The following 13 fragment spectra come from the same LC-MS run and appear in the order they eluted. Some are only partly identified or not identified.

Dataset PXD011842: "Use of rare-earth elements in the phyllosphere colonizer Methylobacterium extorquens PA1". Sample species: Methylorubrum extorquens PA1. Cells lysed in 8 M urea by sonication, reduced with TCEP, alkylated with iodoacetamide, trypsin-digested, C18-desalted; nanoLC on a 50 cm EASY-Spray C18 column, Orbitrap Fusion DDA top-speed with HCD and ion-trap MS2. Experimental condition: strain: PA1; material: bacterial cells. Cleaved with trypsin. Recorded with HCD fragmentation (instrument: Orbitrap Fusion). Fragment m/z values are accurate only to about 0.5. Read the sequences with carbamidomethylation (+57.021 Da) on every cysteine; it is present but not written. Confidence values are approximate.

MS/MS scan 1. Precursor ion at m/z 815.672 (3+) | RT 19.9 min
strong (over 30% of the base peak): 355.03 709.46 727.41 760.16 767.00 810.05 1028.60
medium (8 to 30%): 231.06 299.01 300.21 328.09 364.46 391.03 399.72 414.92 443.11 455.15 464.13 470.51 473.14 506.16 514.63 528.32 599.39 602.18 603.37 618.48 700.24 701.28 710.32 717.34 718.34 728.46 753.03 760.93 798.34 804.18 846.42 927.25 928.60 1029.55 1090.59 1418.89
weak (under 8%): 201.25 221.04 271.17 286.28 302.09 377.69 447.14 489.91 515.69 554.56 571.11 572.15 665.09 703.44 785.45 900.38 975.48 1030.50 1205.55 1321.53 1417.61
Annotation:
ion	m/z
y5	473.14
y6 +E	602.18
y7 +D	717.34
y8 +E	846.42
y9 +E	975.48
y10 +D	1090.59
y11 +D	1205.55
y13 +PD	1417.61
y13(2+)	709.46
y14(2+) +T	760.16
b2 +NR	271.17
b4 +EQ	528.32
b5 +A	599.39
b6 +Q	727.41
b6(2+)	364.46
b7 +A	798.34
b7(2+)	399.72
b8 +E	927.25
b8(2+)	464.13
b9 +T	1028.60
b9(2+)	514.63
y7-NH3 or y13-H2O(2+)	700.24
prec-H2O(3+)	810.05
b6 13C	728.46
b9 13C	1029.55
Leading candidate: NREQAQAETPDDDEEDEGSGPR
Probability: 99%
Theoretical neutral mass: 2443.9960 Da | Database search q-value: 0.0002 | Observed mass: 2443.994 Da | Residues the ladder does not order: N1-R2, E3-Q4, P10-D11, G18-R22

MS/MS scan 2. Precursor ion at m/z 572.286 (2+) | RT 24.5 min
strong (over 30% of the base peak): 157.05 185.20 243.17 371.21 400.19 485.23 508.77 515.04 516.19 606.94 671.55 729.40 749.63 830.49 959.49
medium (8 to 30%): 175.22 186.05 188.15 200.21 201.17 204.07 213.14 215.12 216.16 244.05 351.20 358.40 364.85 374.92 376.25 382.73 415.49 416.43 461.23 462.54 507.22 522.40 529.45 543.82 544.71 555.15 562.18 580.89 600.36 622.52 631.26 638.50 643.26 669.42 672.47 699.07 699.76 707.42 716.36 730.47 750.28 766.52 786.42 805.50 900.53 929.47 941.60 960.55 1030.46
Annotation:
ion	m/z
y1 +R	175.22
y3 +PV	371.21
y4 +N	485.23
y5 +D	600.36
y6 +E	729.40
y7 +T	830.49
y8 +E	959.49
y9 +A	1030.46
b2 +LA	185.20
a2 or y1-H2O	157.05
y6 13C	730.47
y8 13C	960.55
Leading candidate: LAETEDNPVR
Probability: 99%
Theoretical neutral mass: 1142.5568 Da | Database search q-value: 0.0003 | Observed mass: 1142.557 Da | Residues the ladder does not order: P8-V9

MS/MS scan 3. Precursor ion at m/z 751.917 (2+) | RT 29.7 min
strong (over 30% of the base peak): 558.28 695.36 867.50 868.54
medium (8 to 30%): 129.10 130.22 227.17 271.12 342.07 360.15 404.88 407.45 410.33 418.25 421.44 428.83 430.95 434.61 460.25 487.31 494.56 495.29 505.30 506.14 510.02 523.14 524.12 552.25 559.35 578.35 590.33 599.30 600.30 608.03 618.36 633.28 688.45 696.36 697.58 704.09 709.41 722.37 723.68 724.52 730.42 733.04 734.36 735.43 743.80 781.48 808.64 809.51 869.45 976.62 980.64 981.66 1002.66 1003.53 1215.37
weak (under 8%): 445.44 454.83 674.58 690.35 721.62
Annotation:
ion	m/z
y10	1002.66
y12(2+) +LV	608.03
b5	558.28
b9	976.62
b2-H2O	271.12
y8(2+) or b7(2+)	404.88
y7 or b6	695.36
y8 or b7	808.64
b5 13C	559.35
Leading candidate: KCLVGHLPAPTPGR
Probability: 90%
Theoretical neutral mass: 1501.8188 Da | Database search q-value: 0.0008 | Observed mass: 1501.819 Da | Residues the ladder does not order: K1-C2, L3-V4, H6-A9, P10-R14

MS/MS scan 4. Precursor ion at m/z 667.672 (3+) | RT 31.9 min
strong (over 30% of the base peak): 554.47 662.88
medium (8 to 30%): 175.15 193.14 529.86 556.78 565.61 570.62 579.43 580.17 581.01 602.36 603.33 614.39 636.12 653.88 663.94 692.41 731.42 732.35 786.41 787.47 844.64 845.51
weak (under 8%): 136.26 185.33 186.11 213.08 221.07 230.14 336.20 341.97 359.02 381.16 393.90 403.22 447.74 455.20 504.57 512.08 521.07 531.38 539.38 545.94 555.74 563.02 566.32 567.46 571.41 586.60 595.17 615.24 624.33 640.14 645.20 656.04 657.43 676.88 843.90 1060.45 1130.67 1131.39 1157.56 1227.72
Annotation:
ion	m/z
y1 +R	175.15
y3 +LD	403.22
y4 +Q	531.38
y5 +A	602.36
y6 +E	731.42
y15(2+)	843.90
b10(2+)	529.86
b11 +V	1157.56
b11(2+)	579.43
b12(2+) +I	636.12
Leading candidate: ANEKRDGEGTVIEAQLDR
Probability: 99%
Theoretical neutral mass: 1999.9923 Da | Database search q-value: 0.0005 | Observed mass: 1999.994 Da | Residues the ladder does not order: A1-E3, K4-T10, L16-D17

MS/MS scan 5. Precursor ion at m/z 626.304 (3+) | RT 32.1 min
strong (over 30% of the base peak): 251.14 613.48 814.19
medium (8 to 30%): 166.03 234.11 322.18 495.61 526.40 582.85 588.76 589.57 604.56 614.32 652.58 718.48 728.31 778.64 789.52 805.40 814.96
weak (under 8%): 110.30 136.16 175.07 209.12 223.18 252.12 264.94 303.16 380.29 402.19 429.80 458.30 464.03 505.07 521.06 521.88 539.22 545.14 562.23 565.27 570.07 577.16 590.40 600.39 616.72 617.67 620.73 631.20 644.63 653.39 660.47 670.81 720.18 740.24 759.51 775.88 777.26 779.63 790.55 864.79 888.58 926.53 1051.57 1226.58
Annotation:
ion	m/z
y1 +R	175.07
y4 +VAI	458.30
y6 +EM	718.48
y7 +A	789.52
y8 +H	926.53
y8(2+)	464.03
y11(2+) +PSD	613.48
y12(2+) +D	670.81
y13(2+) +N	728.31
y14(2+) +T	778.64
y15(2+) +A	814.19
y16(3+) +H	588.76
b2 +IH	251.14
b3 +A	322.18
b6 +TND	652.58
y11-H2O(2+)	604.56
y16-H2O(3+)	582.85
a2	223.18
imm(H)	110.30
y7 13C	790.55
Leading candidate: IHATNDPSDHAEMVAIR
Probability: 99%
Theoretical neutral mass: 1875.8897 Da | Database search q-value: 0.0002 | Observed mass: 1875.890 Da | Residues the ladder does not order: P7-D9, E12-M13, V14-I16

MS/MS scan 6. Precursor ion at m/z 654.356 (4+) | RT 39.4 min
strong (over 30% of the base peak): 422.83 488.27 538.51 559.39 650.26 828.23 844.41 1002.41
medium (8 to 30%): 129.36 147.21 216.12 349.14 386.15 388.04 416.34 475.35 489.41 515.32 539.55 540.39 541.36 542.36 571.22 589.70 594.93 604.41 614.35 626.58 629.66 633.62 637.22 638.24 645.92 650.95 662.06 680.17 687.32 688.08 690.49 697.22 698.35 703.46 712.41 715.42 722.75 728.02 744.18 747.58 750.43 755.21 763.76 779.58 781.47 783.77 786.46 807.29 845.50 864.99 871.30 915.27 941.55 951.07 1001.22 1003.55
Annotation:
ion	m/z
y1 +K	147.21
y5	475.35
y6 +E	604.41
y7 +V	703.46
y15(2+)	807.29
y15(3+)	538.51
y17(2+) +TD	915.27
y19(2+) +TA	1001.22
b5	515.32
b6 +V	614.35
b7 +T	715.42
b8 +A	786.46
b10 +TD	1002.41
b12(2+) +VR	629.66
b16(2+)	828.23
b4 or y8(2+)	416.34
prec-H2O(4+)	650.26
b10 13C	1003.55
Leading candidate: RMGAVVTATDVRPATKEQVESLGAK
Probability: 99%
Theoretical neutral mass: 2613.3908 Da | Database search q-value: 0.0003 | Observed mass: 2613.395 Da | Residues the ladder does not order: R1-V5, T9-D10, V11-R12, P13-K16, E17-Q18, S21-A24

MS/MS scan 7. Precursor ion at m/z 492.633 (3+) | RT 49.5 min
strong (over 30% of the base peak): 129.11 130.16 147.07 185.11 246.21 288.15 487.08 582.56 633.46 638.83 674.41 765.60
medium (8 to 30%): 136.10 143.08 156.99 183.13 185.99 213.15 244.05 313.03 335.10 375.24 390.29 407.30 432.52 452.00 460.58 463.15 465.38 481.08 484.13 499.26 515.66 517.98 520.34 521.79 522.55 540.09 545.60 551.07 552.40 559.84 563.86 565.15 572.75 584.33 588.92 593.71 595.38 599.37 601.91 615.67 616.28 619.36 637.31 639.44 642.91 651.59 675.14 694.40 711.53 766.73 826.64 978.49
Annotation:
ion	m/z
y1 +K	147.07
y2 +V	246.21
y4 +YL	522.55
y5 +D	637.31
y6 +K	765.60
y9(2+) +GIV	517.98
y10(2+) +E	582.56
y11(2+) +I	638.83
y12(2+) +A	674.41
b5	499.26
b7 +IV	711.53
y1-H2O	129.11
y5-H2O	619.36
b2-NH3	183.13
prec-H2O(3+)	487.08
imm(Y)	136.10
y6 13C	766.73
Leading candidate: KAIEGIVKDYLVK
Probability: 99%
Theoretical neutral mass: 1474.8759 Da | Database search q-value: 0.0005 | Observed mass: 1474.877 Da | Residues the ladder does not order: I6-V7, Y10-L11

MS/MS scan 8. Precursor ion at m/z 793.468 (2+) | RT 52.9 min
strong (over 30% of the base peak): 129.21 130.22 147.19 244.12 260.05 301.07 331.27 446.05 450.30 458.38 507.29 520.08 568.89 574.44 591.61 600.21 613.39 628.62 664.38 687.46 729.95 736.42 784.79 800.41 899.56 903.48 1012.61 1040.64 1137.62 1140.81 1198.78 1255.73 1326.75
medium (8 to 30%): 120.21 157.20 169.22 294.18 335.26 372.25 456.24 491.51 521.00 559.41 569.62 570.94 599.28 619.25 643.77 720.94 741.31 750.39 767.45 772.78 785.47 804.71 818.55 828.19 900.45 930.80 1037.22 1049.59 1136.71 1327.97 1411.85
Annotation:
ion	m/z
y1 +K	147.19
y3 +AL	331.27
y5 +QD	574.44
y8 +LVI	899.56
b7	800.41
b9 +VI	1012.61
b10 +Q	1140.81
b10(2+)	570.94
b11 +D	1255.73
b11(2+)	628.62
b12 +A	1326.75
a1 or y1-H2O	129.21
y8(2+) or b8(2+)	450.30
y6 or b6	687.46
y13-H2O or a13	1411.85
prec-H2O(2+)	784.79
y8 13C	900.45
Leading candidate: RLTTQSLVIQDALK
Probability: 99%
Theoretical neutral mass: 1584.9199 Da | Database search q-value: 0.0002 | Observed mass: 1584.921 Da | Residues the ladder does not order: R1-S6, V8-I9

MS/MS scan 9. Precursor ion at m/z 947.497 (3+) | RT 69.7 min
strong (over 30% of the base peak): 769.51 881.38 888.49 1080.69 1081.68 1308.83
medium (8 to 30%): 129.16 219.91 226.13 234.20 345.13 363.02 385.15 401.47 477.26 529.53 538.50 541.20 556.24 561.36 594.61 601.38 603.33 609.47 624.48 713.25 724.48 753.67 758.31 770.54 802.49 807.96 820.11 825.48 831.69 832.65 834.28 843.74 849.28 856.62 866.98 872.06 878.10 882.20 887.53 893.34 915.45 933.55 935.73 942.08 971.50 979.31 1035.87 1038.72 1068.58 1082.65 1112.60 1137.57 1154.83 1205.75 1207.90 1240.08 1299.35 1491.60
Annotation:
ion	m/z
y5	601.38
y7 +PA	769.51
y10 +PTL	1080.69
y12 +EV	1308.83
y18(2+)	979.31
y19(2+) +L	1035.87
y25(3+)	915.45
b2 +PK	226.13
b10	1068.58
b11 +H	1205.75
b11(2+)	603.33
b15(2+)	831.69
b16(2+) +V	881.38
y16-H2O(2+)	878.10
y24-H2O(2+)	1299.35
b16-H2O(2+)	872.06
y7 13C	770.54
y10 13C	1081.68
Leading candidate: PKTTLDDLALHPDDEVPTLPAAVQQR
Probability: 90%
Theoretical neutral mass: 2839.4716 Da | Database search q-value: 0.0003 | Observed mass: 2839.469 Da | Residues the ladder does not order: T3-D7, A9-L10, P12-D14, P17-L19, P20-A21, A22-R26

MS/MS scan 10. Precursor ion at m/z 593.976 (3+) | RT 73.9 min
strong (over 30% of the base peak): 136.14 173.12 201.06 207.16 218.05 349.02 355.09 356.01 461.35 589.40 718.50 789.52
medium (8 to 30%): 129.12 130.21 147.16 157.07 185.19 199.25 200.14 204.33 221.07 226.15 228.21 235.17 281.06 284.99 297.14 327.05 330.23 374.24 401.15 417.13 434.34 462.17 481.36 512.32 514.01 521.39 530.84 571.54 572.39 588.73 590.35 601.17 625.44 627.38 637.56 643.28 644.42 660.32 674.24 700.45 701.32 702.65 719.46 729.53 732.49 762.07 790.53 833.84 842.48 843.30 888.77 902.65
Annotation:
ion	m/z
y1 +K	147.16
y2 +A	218.05
y4 +GV	374.24
y5 +S	461.35
y6 +Q	589.40
y7 +E	718.50
y8 +A	789.52
y9 +L	902.65
b2 +AY	235.17
b3 +N	349.02
y1-H2O	129.12
y6-NH3	572.39
y7-H2O	700.45
b6-H2O	644.42
a2	207.16
b12(2+) or y13(2+)	660.32
b14(2+) or b7-NH3	732.49
imm(Y)	136.14
y6 13C	590.35
y7 13C	719.46
y8 13C	790.53
Leading candidate: AYNLSLSELAEQSGVAK
Probability: 99%
Theoretical neutral mass: 1778.9050 Da | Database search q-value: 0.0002 | Observed mass: 1778.906 Da | Residues the ladder does not order: A1-Y2, L4-E8, G14-V15

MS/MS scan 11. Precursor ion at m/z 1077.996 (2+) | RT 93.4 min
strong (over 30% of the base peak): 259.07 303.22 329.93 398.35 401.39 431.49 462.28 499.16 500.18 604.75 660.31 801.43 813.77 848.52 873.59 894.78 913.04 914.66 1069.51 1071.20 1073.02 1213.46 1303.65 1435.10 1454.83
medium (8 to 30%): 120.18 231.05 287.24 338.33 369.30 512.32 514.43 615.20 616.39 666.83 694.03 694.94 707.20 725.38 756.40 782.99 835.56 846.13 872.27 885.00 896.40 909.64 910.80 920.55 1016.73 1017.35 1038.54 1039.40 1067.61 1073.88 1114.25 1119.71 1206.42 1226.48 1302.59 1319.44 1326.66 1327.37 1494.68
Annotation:
ion	m/z
y3 +GAR	303.22
y6 +DLE	660.31
y8 +PD	872.27
y12	1302.59
b2-H2O	231.05
b7-H2O	835.56
Leading candidate: FTVLMCTPAFDPDDLEGAR
Probability: 60%
Observed mass: 2153.977 Da

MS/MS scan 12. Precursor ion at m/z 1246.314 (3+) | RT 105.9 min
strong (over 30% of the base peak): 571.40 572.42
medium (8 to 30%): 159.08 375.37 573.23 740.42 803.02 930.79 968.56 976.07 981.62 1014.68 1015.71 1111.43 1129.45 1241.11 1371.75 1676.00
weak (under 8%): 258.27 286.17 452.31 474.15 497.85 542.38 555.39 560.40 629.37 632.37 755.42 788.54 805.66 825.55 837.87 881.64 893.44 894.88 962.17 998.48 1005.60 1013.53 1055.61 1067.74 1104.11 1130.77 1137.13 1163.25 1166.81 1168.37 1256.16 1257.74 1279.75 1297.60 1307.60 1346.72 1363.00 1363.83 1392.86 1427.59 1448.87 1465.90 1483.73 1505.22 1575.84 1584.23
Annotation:
ion	m/z
y3 +VEK	375.37
y4 +V	474.15
y5 +P	571.40
y9	1014.68
y10 +D	1129.45
y11 +Q	1257.74
y11(2+)	629.37
y26(2+)	1427.59
b5	555.39
b7 +SI	755.42
b10 +EIN	1111.43
b12 +AP	1279.75
b14 +AD	1465.90
b21(3+)	740.42
b23(2+) +NF	1241.11
y2-H2O	258.27
b14-NH3	1448.87
b16-NH3	1676.00
imm(W)	159.08
y5 13C	572.42
y9 13C	1015.71
Leading candidate: (pyro)-QKVSESIEINAPADKVWAIVGNFQDGSWIPVVEK
Probability: 90%
Theoretical neutral mass: 3735.9148 Da | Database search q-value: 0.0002 | Observed mass: 3735.920 Da | Residues the ladder does not order: Q1-E5, S6-I7, I9-N10, A11-P12, A13-D14, K15-G21, N22-F23, G26-I29, V32-K34

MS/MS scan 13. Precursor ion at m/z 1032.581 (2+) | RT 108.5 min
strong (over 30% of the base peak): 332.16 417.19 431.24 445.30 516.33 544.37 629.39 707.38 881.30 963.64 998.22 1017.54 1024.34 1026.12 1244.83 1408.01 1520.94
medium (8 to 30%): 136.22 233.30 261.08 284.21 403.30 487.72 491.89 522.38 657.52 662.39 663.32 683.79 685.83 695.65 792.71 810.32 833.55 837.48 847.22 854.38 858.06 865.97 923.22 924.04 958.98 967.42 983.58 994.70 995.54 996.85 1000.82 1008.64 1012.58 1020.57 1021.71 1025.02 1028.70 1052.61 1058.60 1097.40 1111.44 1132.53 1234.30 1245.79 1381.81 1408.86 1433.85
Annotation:
ion	m/z
y8	963.64
y11 +PIA	1244.83
y12 +Y	1408.01
y13 +I	1520.94
b4	445.30
b5 +V	544.37
b6 +I	657.52
y12-H2O(2+)	695.65
imm(Y)	136.22
y11 13C	1245.79
y12 13C	1408.86
Leading candidate: LPYAVIYPIAFISEQIAR
Probability: 90%
Theoretical neutral mass: 2063.1455 Da | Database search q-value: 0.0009 | Observed mass: 2063.147 Da | Residues the ladder does not order: L1-A4, P8-A10, F11-R18